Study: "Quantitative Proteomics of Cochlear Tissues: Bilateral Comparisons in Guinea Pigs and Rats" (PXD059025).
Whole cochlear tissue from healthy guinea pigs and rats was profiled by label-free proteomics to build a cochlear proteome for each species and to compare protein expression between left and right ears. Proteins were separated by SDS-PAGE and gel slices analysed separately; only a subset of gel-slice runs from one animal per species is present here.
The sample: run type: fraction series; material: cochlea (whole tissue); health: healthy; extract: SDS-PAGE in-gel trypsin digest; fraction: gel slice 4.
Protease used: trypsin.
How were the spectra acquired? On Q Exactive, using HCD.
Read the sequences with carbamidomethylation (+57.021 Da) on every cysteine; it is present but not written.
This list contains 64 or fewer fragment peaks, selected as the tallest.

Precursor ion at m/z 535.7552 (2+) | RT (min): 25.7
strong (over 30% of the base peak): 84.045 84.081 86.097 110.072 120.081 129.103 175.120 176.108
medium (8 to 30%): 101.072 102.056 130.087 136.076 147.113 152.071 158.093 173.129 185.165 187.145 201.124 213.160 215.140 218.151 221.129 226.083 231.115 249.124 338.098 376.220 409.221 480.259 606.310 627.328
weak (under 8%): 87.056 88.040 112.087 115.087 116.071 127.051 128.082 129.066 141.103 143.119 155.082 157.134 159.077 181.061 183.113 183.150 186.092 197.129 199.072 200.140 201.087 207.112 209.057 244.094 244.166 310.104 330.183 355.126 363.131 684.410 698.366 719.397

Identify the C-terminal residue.
Arginine [R].

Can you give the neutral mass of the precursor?
M = (m/z − 1.00728) × 2 = 1069.496 Da.

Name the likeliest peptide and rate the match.
ENEAFASFR (prob. 99%)

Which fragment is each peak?
| m/z | ion |
|---|---|
| 84.045 | Imm-E-H2O |
| 87.056 | Imm-N |
| 102.056 | a1 |
| 112.087 | Imm-R-NH3 |
| 120.081 | Imm-F |
| 158.093 | y1-NH3 |
| 175.120 | y1 |
| 226.083 | b2-H2O |
| 244.094 | b2 |
| 355.126 | b3-H2O |
| 409.221 | y3 |
| 480.259 | y4 |
| 627.328 | y5 |
| 698.366 | y6 |